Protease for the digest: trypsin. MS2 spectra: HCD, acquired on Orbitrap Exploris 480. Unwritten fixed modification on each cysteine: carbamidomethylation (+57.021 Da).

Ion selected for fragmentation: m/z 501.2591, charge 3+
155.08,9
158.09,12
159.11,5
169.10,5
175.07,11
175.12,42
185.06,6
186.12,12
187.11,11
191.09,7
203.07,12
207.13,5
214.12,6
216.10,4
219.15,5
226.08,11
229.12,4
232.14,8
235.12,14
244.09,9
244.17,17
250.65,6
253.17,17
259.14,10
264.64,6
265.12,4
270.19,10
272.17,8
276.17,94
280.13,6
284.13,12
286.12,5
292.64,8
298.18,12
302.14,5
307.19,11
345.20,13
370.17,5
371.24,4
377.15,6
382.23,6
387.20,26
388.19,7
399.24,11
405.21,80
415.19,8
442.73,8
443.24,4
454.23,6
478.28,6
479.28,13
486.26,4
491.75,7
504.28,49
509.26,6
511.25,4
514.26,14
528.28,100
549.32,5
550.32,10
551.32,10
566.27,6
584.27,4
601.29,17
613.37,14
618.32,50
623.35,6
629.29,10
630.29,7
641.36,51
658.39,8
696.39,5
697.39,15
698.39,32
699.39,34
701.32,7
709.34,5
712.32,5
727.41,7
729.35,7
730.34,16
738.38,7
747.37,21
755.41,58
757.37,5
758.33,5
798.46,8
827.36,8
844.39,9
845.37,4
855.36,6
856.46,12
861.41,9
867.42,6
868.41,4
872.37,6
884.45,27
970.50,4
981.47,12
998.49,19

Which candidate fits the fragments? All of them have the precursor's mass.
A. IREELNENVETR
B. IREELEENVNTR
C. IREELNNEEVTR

A
b and y ion matches: 16 for A, 8 for B and 12 for C.

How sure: 0.99
Fragment annotation: 528.28 -> b4, 276.17 -> y2, 405.21 -> y3, 755.41 -> b6, 641.36 -> b5, 618.32 -> y5, 504.28 -> y4, 175.12 -> y1, 884.45 -> b7, 387.20 -> y3-H2O, 747.37 -> y6, 998.49 -> b8, 601.29 -> y5-NH3, 253.17 -> b2-NH3, 730.34 -> y6-NH3, 613.37 -> a5, 981.47 -> b8-NH3, 186.12 -> internal-NV-CO, 158.09 -> y1-NH3, 856.46 -> a7, 226.08 -> internal-NE-H2O, 399.24 -> b3, 259.14 -> y2-NH3, 270.19 -> b2, 244.09 -> internal-NE, 861.41 -> y7, 844.39 -> y7-NH3, 442.73 -> b7++, 415.19 -> internal-REE, 729.35 -> y6-H2O, 727.41 -> a6, 738.38 -> b6-NH3, 623.35 -> b5-H2O, 867.42 -> b7-NH3, 264.64 -> b4++, 214.12 -> internal-NV, 216.10 -> internal-NE-CO, 970.50 -> a8, 511.25 -> b4-NH3, 486.26 -> y4-H2O, 371.24 -> a3, 229.12 -> internal-VE